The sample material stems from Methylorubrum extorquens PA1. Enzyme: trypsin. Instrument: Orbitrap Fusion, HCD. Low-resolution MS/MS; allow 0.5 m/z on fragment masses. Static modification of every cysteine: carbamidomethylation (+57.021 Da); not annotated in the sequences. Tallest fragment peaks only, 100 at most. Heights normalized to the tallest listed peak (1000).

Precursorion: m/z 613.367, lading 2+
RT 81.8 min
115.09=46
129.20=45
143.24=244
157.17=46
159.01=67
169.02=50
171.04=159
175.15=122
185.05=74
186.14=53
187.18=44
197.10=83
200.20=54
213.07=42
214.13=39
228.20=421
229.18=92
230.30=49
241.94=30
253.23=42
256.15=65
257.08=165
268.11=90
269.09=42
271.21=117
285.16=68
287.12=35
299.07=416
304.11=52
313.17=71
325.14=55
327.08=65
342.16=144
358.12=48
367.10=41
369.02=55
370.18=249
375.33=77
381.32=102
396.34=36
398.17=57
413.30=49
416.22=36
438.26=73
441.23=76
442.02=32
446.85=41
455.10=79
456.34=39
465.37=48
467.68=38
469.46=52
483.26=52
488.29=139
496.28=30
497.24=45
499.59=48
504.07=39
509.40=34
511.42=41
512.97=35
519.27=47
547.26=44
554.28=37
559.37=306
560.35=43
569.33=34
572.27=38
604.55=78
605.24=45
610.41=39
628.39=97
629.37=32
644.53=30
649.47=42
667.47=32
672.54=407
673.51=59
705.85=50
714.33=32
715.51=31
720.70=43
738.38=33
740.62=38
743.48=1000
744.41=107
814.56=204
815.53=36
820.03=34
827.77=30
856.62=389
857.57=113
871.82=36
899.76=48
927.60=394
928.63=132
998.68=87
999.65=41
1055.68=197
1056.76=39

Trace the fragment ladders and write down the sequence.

A precursor at m/z 613.367 with charge 2+ means a neutral mass of 1224.719 Da.

y series | from C-terminus | start H2O + H+ (19.018):
y1 175.15: +156.13 = R
y2 304.11: +128.96 = E
y3 375.33: +71.22 = A
y4 488.29: +112.96 = L/I
y5 559.37: +71.08 = A
y6 672.54: +113.17 = L/I
y7 743.48: +70.94 = A
y8 856.62: +113.14 = L/I
y9 927.60: +70.98 = A
y10 998.68: +71.08 = A
y11 1055.68: +57.00 = G
MH+ minus the last y ion: 170.05 = a gap consistent with A + V, or G + L/I

The b ladder begins at 1.007 (a proton) and is read from the N-terminus:
b2 171.04: +170.03 = a gap consistent with A + V, or G + L/I
b3 228.20: +57.16 = G
b4 299.07: +70.87 = A
b5 370.18: +71.11 = A
b6 483.26: +113.08 = L/I
b7 554.28: +71.02 = A
b8 667.47: +113.19 = L/I

Together the steps give [170.03]GAALALALAER, with each open stretch written as its mass. Each L may be isoleucine.

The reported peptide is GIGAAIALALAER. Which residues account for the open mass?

170.03: GI, 170.106 by calculation
Whole peptide: calculated 1224.719 Da, measured 1224.719.

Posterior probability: 0.99
Explained peaks:
ion	m/z
y1 +R	175.15
y2 +E	304.11
y3 +A	375.33
y4 +L	488.29
y5 +A	559.37
y6 +L	672.54
y7 +A	743.48
y8 +I	856.62
y9 +A	927.60
y10 +A	998.68
y11 +G	1055.68
b2 +GI	171.04
b3 +G	228.20
b4 +A	299.07
b5 +A	370.18
b6 +I	483.26
b7 +A	554.28
b8 +L	667.47
y1-H2O	157.17
y2-NH3	287.12
b6-H2O	465.37
b8-H2O	649.47
a2	143.24
a3	200.20
a4	271.21
a5	342.16
y5 iso1	560.35
y6 iso1	673.51
y7 iso1	744.41
y8 iso1	857.57
y9 iso1	928.63
y10 iso1	999.65
y11 iso1	1056.76